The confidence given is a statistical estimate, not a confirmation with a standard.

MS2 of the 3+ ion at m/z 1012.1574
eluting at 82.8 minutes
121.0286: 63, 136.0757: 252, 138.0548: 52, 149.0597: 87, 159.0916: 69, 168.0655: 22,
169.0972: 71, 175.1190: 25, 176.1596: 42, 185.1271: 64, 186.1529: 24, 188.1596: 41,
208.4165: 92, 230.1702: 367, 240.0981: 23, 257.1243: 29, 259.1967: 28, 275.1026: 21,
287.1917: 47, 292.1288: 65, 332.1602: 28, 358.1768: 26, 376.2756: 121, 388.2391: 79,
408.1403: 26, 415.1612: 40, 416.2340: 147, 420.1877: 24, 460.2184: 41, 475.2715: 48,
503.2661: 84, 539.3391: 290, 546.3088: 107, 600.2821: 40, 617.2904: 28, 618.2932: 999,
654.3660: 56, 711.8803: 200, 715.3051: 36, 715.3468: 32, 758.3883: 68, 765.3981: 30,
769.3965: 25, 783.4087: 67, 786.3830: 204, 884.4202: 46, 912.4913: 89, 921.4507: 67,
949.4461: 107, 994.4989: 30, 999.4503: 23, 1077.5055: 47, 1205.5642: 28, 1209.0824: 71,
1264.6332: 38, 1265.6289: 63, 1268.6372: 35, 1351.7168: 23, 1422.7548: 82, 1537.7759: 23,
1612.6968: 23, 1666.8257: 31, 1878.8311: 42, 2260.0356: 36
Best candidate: [+229.1629]-GESDPAYQQYQ[+0.9840]DAANNLREDYK[+229.1629]
Confidence: good, 95%
Lower-ranked matches: none in contention
Modified residues: a TMT 6/10/11-plex tag on the N-terminus, deamidation on Q11 and a TMT 6/10/11-plex tag on K22
Calculated monoisotopic mass: 3033.4358 Da
Intensity explained: 76%
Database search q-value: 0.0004
Protein's organism: Homo sapiens
Order not shown by the fragments: A14-R18
Assignments:
121.0286: 63 ?, 136.0757: 252 imm(Y), 138.0548: 52 ?, 149.0597: 87 ?, 159.0916: 69 ?, 168.0655: 22 ?,
169.0972: 71 PA internal, 175.1190: 25 ?, 176.1596: 42 ?, 185.1271: 64 ?, 186.1529: 24 ?, 188.1596: 41 ?,
208.4165: 92 ?, 230.1702: 367 cleaved tag, 240.0981: 23 ?, 257.1243: 29 QQ internal, 259.1967: 28 a1, 275.1026: 21 ?,
287.1917: 47 b1, 292.1288: 65 YQ internal, 332.1602: 28 PAY internal, 358.1768: 26 ?, 376.2756: 121 y1, 388.2391: 79 a2,
408.1403: 26 YQ[+0.9840]D internal, 415.1612: 40 ?, 416.2340: 147 b2, 420.1877: 24 YQQ internal, 460.2184: 41 PAYQ internal, 475.2715: 48 a3,
503.2661: 84 b3, 539.3391: 290 y2, 546.3088: 107 ?, 600.2821: 40 b4-H2O, 617.2904: 28 ?, 618.2932: 999 b4,
654.3660: 56 y3, 711.8803: 200 y10 2+, 715.3051: 36 ?, 715.3468: 32 b5, 758.3883: 68 a6, 765.3981: 30 y4-H2O,
769.3965: 25 y11 2+, 783.4087: 67 y4, 786.3830: 204 b6, 884.4202: 46 ?, 912.4913: 89 ?, 921.4507: 67 a7,
949.4461: 107 b7, 994.4989: 30 ?, 999.4503: 23 ?, 1077.5055: 47 b8, 1205.5642: 28 b9, 1209.0824: 71 y18 2+,
1264.6332: 38 ?, 1265.6289: 63 ?, 1268.6372: 35 ?, 1351.7168: 23 y9, 1422.7548: 82 y10, 1537.7759: 23 y11,
1612.6968: 23 b12, 1666.8257: 31 y12, 1878.8311: 42 ?, 2260.0356: 36 ?

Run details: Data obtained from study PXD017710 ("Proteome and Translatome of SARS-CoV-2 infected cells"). The material is from Homo sapiens. The sample: run type: fraction series; material: cells; fraction: 2. Enzyme: trypsin. Fragmentation by HCD; spectra measured on Q Exactive HF.